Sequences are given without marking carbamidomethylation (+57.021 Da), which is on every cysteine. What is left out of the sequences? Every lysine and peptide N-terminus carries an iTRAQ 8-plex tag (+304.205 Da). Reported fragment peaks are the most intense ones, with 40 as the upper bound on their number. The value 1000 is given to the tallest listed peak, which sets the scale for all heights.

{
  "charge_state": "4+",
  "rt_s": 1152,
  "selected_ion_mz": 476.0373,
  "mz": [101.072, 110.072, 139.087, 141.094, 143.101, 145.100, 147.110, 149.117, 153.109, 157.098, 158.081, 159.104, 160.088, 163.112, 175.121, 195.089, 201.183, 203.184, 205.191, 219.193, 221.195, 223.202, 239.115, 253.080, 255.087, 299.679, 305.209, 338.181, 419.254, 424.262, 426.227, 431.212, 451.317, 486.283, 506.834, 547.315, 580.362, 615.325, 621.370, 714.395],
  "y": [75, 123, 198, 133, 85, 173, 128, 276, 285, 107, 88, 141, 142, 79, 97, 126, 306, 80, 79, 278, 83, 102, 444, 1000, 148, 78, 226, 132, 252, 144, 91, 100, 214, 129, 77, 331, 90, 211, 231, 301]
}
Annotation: 451.317: y1, 580.362: y2, 506.834: y3^2, 621.370: y5^2, 419.254: b1, 547.315: b2, 101.072: imm Q
Interpretation: NQINDKEK
Chance of being right: 99%
Monoisotopic mass: 1900.1146 Da | Mass error: +2.9 ppm | Matched intensity: 17% | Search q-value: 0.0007 | Observed mass: 1900.120 Da | Residues whose order the peaks leave open: N4-D5

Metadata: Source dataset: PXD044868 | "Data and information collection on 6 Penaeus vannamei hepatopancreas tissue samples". Biological source: Penaeus vannamei. The digestion used trypsin. These spectra were measured on Q Exactive HF.